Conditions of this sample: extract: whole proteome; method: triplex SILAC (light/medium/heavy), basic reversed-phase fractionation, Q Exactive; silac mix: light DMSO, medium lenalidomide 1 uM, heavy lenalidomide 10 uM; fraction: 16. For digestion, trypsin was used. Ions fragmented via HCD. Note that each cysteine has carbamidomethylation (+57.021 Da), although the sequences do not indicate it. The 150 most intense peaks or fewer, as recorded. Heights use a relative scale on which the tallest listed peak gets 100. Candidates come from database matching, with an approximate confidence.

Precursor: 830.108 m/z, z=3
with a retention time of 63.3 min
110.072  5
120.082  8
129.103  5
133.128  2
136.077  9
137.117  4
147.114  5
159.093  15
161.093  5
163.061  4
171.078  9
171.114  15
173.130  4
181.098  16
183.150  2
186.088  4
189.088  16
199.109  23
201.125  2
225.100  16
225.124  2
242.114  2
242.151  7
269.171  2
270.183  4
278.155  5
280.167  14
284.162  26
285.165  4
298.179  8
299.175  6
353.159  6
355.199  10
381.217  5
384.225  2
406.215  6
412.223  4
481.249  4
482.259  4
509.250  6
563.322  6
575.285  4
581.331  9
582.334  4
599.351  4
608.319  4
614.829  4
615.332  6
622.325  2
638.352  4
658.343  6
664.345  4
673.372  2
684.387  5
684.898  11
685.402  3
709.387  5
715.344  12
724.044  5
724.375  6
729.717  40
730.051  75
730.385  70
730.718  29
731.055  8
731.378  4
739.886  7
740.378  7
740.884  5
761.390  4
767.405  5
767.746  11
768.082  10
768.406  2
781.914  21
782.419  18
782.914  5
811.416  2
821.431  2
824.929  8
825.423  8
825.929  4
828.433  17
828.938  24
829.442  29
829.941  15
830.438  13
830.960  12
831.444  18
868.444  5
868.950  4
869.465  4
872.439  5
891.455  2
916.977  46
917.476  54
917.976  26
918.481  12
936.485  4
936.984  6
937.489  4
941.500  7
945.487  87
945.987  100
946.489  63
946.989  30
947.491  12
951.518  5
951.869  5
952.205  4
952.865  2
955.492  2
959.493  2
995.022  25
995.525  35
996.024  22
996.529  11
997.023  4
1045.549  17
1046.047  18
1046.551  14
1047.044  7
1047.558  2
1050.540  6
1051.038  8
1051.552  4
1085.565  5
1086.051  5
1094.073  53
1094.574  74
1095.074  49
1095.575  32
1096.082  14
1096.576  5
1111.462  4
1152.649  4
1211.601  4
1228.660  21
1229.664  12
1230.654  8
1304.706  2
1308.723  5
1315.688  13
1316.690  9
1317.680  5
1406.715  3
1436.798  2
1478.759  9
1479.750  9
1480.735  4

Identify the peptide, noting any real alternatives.
TSLPTVGPSGLYSPSTNRGPIQMK
Est. probability: 99%

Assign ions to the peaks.
y1-H2O	129.103
imm(Y)	136.077
y1	147.114
a2	161.093
b2-H2O	171.078
internal-GL	171.114
internal-SL-CO	173.130
internal-PT-H2O	181.098
b2	189.088
internal-PT	199.109
internal-SL	201.125
internal-GPS	242.114
internal-IQ	242.151
y2	278.155
internal-SLP-H2O	280.167
b3-H2O	284.162
b3-H2O iso1	285.165
internal-SLP	298.179
internal-PTVG	355.199
b4-H2O	381.217
y3	406.215
b5-H2O	482.259
b6-H2O	581.331
b6-H2O iso1	582.334
b6	599.351
y11(2+)	614.829
y11(2+) iso1	615.332
b7-H2O	638.352
y12(2+)	658.343
y6	673.372
y21(3+)	729.717
y21(3+) iso1	730.051
y21(3+) iso2	730.385
y21(3+) iso3	730.718
y13(2+)	739.886
y15(2+)	824.929
y15(2+) iso1	825.423
y15(2+) iso2	825.929
y16(2+)	868.444
y16(2+) iso1	868.950
y17(2+)	916.977
y17(2+) iso1	917.476
y17(2+) iso2	917.976
y17(2+) iso3	918.481
y18-H2O(2+)	936.485
b19(2+)	936.984
b19(2+) iso1	937.489
y18(2+)	945.487
y18(2+) iso1	945.987
y18(2+) iso2	946.489
y18(2+) iso3	946.989
y19(2+)	995.022
y19(2+) iso1	995.525
y19(2+) iso2	996.024
y19(2+) iso3	996.529
y20(2+)	1045.549
y20(2+) iso1	1046.047
y20(2+) iso2	1046.551
y20(2+) iso3	1047.044
y21-NH3(2+)	1085.565
y21(2+)	1094.073
y21(2+) iso1	1094.574
y21(2+) iso2	1095.074
y21(2+) iso3	1095.575
y11	1228.660
y11 iso1	1229.664
y12	1315.688
y12 iso1	1316.690
y13	1478.759
y13 iso1	1479.750